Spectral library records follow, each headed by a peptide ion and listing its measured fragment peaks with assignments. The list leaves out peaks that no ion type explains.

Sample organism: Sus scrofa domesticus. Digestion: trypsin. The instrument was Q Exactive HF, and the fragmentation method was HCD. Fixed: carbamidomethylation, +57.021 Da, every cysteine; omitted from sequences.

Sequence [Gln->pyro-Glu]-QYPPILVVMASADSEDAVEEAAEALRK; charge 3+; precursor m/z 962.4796
372.156; 1.00 b3+
1016.527; 1.00 y9+
554.296; 0.98 a5+
582.295; 0.84 b5+
1046.998; 0.71 y20++ isotope
997.472; 0.69 y19++ isotope
1186.641; 0.65 y11+
1517.735; 0.52 y14+
996.967; 0.52 y19++
695.378; 0.50 b6+
931.445; 0.41 y18++
520.349; 0.41 internal PPILV
421.281; 0.40 internal PPIL
794.449; 0.39 b7+
1633.740; 0.39 y15+ isotope
887.501; 0.38 y8+
687.417; 0.37 y6+
1632.750; 0.36 y15+
1430.715; 0.35 y13+
487.335; 0.35 y4+
308.198; 0.35 internal PPI
871.114; 0.35 y25+++
1046.500; 0.33 y20++
758.452; 0.32 y7+
469.209; 0.32 b4+
1115.620; 0.31 y10+
1301.656; 0.29 y12+
201.088; 0.24 internal EA
217.082; 0.21 internal SE
447.135; 0.19 internal DSED
213.161; 0.17 internal LV
199.073; 0.14 internal SE-H2O
Reliability: 99%

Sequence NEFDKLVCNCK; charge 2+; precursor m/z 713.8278
244.093; 1.00 b2+
581.218; 0.84 y4+
129.103; 0.83 y1-H2O+
216.098; 0.75 a2+
680.285; 0.68 y5+
793.369; 0.61 y6+
307.144; 0.46 y2+
1036.491; 0.41 y8+
120.081; 0.39 Imm-F
705.312; 0.36 precursor-NH3++
592.283; 0.36 y9++
226.083; 0.36 b2-H2O+
921.467; 0.32 y7+
391.158; 0.29 b3+
421.186; 0.28 y3+
1183.563; 0.26 y9+
747.368; 0.24 b6+
147.113; 0.22 y1+
133.044; 0.21 Imm-C(cam)
564.194; 0.21 y4-NH3+
102.055; 0.20 Imm-E
275.081; 0.18 internal CN
130.087; 0.16 y1-NH3+
846.440; 0.15 b7+
506.188; 0.14 b4+
244.129; 0.14 internal DK
657.306; 0.11 y10++ isotope
461.239; 0.10 y7++
404.161; 0.10 y3-NH3+
374.138; 0.10 b3-NH3+
518.753; 0.10 y8++
729.359; 0.09 b6-H2O+
647.795; 0.09 y10-H2O++
504.286; 0.09 internal FDKL
656.809; 0.09 y10++
227.067; 0.09 b2-NH3+
289.134; 0.08 y2-H2O+
290.118; 0.07 y2-NH3+
1166.531; 0.07 y9-NH3+
489.161; 0.07 b4-NH3+
373.190; 0.06 internal LVC
391.199; 0.06 internal FDK
1006.459; 0.06 b8+
663.256; 0.05 y5-NH3+
634.284; 0.05 b5+
1019.458; 0.05 y8-NH3+
435.112; 0.05 internal CNC
Reliability: 99%

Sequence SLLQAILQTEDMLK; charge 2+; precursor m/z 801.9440
201.124; 1.00 b2+
977.498; 0.81 y8+
173.129; 0.74 a2+
242.150; 0.64 internal LQ
1161.622; 0.59 y10+
1090.583; 0.50 y9+
736.355; 0.43 y6+
313.187; 0.38 internal LQA
513.303; 0.27 b5+
864.412; 0.25 y7+
847.391; 0.24 y7-NH3+
314.210; 0.23 b3+
506.266; 0.22 y4+
391.238; 0.20 y3+
1289.684; 0.15 y11+
1272.654; 0.15 y11-NH3+
495.293; 0.14 b5-H2O+
200.104; 0.13 internal QA
147.113; 0.13 y1+
635.307; 0.13 y5+
442.267; 0.12 b4+
636.336; 0.12 y11-H2O++
846.401; 0.11 y7-H2O+
260.197; 0.11 y2+
426.271; 0.11 internal LLQA
496.281; 0.09 b5-NH3+
296.198; 0.09 b3-H2O+
346.124; 0.09 internal TED
626.389; 0.07 b6+
129.103; 0.07 y1-H2O+
355.236; 0.06 internal LLQ
130.087; 0.06 y1-NH3+
424.257; 0.06 b4-H2O+
474.180; 0.06 internal QTED
1402.759; 0.06 y12+
485.311; 0.05 a5+
477.164; 0.05 internal TEDM
608.374; 0.05 b6-H2O+
Reliability: 99%

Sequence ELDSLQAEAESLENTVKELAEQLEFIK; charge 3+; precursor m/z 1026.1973
1196.118; 1.00 y21++
427.182; 0.89 b4-H2O+
215.140; 0.69 a2+
1260.166; 0.62 y22++
225.125; 0.62 b2-H2O+
1347.759; 0.60 y11+
1219.653; 0.55 y10+
1160.598; 0.55 y20++
1251.630; 0.51 y22-NH3++
977.528; 0.51 y8+
407.266; 0.50 y3+
243.134; 0.42 b2+
1090.616; 0.42 y9+
445.194; 0.40 b4+
1096.087; 0.40 y19++
340.150; 0.38 b3-H2O+
1060.574; 0.32 y18++
242.150; 0.29 internal LQ
358.162; 0.29 b3+
739.358; 0.25 b7-H2O+
996.044; 0.25 y17++
540.271; 0.22 b5-H2O+
558.280; 0.21 b5+
987.018; 0.21 y17-H2O++
831.474; 0.21 y14++
530.286; 0.21 a5+
1446.805; 0.20 y12+
329.148; 0.18 internal QAE
536.315; 0.17 y4+
Reliability: 99%

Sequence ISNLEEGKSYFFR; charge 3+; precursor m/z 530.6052
719.351; 1.00 y5+
202.083; 0.89 internal SN
904.469; 0.79 y7+
1033.511; 0.70 y8+
1162.555; 0.50 y9+
201.124; 0.49 b2+
175.119; 0.49 y1+
173.129; 0.47 a2+
739.362; 0.43 y12++ isotope
738.859; 0.42 y12++
200.140; 0.36 internal NL-CO
315.167; 0.33 b3+
632.317; 0.27 y4+
572.776; 0.27 y9-H2O++
469.257; 0.27 y3+
638.322; 0.23 y10++
228.135; 0.21 internal NL
243.134; 0.20 internal LE
322.188; 0.19 y2+
730.348; 0.18 y12-NH3++
186.124; 0.18 internal GK
581.781; 0.17 y9++
695.344; 0.15 y11++
508.253; 0.14 y8-H2O++
847.452; 0.14 y6+
357.178; 0.13 internal NLE
215.139; 0.13 internal LE-CO
183.113; 0.13 b2-H2O+
120.081; 0.12 Imm-F
1015.503; 0.11 y8-H2O+
297.156; 0.11 b3-H2O+
1275.634; 0.10 y10+
517.261; 0.09 y8++
444.212; 0.09 internal SNLE
136.076; 0.08 Imm-Y
701.338; 0.08 y5-H2O+
305.162; 0.08 y2-NH3+
729.855; 0.07 y12-H2O++
1144.536; 0.07 y9-H2O+
372.178; 0.07 internal LEE
Reliability: 99%